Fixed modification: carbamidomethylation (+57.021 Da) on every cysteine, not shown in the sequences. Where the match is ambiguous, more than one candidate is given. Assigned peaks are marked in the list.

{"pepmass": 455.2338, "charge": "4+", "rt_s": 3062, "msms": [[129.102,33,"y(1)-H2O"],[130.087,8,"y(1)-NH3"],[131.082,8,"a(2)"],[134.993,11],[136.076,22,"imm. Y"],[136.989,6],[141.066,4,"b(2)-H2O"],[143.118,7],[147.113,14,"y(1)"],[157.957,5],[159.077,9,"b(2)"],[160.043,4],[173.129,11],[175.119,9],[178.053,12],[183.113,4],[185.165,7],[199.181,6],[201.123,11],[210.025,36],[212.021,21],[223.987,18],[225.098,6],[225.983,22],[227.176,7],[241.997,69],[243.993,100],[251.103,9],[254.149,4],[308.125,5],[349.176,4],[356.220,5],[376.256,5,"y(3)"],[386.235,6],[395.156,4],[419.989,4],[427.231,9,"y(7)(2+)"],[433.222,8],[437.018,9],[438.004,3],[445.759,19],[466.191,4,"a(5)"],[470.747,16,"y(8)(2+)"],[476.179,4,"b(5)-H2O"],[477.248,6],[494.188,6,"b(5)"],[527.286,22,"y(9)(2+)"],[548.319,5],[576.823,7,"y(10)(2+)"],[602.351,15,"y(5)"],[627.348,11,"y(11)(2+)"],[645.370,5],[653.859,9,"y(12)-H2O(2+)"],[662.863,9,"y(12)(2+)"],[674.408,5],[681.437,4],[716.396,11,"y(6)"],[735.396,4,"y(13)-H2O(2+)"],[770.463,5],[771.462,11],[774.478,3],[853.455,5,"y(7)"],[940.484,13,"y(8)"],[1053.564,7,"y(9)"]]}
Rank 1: ASGN[Deamidated]YATVISHNPETKK, probability 0.90
Mods: deamidation on N4 | Elemental formula: C78H124N22O28 | Calculated monoisotopic mass: 1816.8955 Da | Explained intensity: 34% | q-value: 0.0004 | Order taken from the database: A1-S2, G3-Y5, P13-E14, T15-K16

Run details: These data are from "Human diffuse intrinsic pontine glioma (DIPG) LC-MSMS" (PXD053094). Biological source: Homo sapiens. The proteins underwent trypsin digestion. The peptide ions were fragmented by HCD; the mass spectrometer was Q Exactive HF.